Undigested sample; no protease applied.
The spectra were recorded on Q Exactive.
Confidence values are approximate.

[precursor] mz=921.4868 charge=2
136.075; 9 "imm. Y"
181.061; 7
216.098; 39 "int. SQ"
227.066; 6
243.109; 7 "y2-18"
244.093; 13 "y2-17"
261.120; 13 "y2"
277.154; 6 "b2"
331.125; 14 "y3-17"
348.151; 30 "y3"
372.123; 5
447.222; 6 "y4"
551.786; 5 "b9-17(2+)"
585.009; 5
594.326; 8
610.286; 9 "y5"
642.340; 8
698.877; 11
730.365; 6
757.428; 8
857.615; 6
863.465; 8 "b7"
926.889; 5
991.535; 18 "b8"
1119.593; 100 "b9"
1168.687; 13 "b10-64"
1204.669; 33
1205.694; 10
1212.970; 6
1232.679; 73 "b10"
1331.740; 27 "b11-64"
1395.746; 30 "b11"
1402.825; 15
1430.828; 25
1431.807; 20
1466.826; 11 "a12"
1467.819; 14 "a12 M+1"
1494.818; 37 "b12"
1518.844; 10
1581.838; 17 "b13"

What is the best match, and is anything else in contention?
- LYGLRM[Oxidation]LQQLYVSQN: 0.99

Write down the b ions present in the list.
b2, b7, b8, b9, b10, b11, b12 and b13.

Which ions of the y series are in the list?
y2, y3, y4 and y5.